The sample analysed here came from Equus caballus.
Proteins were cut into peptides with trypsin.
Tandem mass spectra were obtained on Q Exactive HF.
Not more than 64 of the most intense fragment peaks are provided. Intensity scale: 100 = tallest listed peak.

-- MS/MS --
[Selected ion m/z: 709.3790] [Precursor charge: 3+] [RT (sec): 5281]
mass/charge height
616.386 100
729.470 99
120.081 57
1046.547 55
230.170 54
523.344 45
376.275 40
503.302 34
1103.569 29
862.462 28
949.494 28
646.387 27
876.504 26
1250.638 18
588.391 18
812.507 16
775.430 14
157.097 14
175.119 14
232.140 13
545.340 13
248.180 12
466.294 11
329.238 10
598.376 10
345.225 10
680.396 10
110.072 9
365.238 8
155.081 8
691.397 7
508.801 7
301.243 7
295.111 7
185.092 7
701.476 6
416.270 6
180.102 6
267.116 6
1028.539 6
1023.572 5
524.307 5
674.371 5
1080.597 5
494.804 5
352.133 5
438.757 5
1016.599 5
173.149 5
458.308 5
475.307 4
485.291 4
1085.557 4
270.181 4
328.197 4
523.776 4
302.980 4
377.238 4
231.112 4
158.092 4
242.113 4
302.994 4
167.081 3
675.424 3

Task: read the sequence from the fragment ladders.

The neutral mass of the precursor (m/z 709.3790, 3+) is 2125.115 Da.

y ions read from the C-terminal end; the starting point is water plus a proton (19.018):
y1 175.119: +156.101 = R
y2 232.140: +57.021 = G
y3 345.225: +113.085 = L/I
y4 458.308: +113.083 = L/I
y5 545.340: +87.032 = S
y6 646.387: +101.047 = T
y7 775.430: +129.043 = E
y8 862.462: +87.032 = S
y9 949.494: +87.032 = S
y10 1046.547: +97.053 = P
y11 1103.569: +57.022 = G
y12 1250.638: +147.069 = F
From the final y ion to the whole peptide (MH+): 875.48 = an unassigned stretch

Reading the b ions from the N-terminus, with a proton (1.007) as the start:
b1 329.238: +328.231 = V with the terminal +229.16
b2 416.270: +87.032 = S
b3 503.302: +87.032 = S
b4 616.386: +113.084 = L/I
b5 729.470: +113.084 = L/I
b6 876.504: +147.034 = M(+15.99)
b7 1023.572: +147.068 = F
b8 1080.597: +57.025 = G

Peptide matched to the spectrum: (+229.16)-VSSLLM(+15.99)FGPSSETSLLGR, computed mass 2125.129 Da. These steps cannot tell L from I.

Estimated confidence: 0.99
Ions assigned: b4 at 616.386, b5 at 729.470, immonium F at 120.081, y10 at 1046.547, intact tag at 230.170, b3 at 503.302, y11 at 1103.569, y8 at 862.462, y9 at 949.494, y6 at 646.387, b6 at 876.504, y12 at 1250.638, a4 at 588.391, b6-64 at 812.507, y7 at 775.430, int. PS-28 at 157.097, y1 at 175.119, y2 at 232.140, y5 at 545.340, b1 at 329.238, b4-18 at 598.376, y3 at 345.225, int. GP at 155.081, a1 at 301.243, int. M(+15.99)F at 295.111, int. PS at 185.092, a5 at 701.476, b2 at 416.270, int. M(+15.99)F-28 at 267.116, y10-18 at 1028.539, b7 at 1023.572, b8 at 1080.597, int. M(+15.99)FG at 352.133, b8-64 at 1016.599, y4 at 458.308, a3 at 475.307, b3-18 at 485.291, y11-18 at 1085.557, y3-17 at 328.197, y10^2 at 523.776, y1-17 at 158.092, int. GPS at 242.113, int. PS-18 at 167.081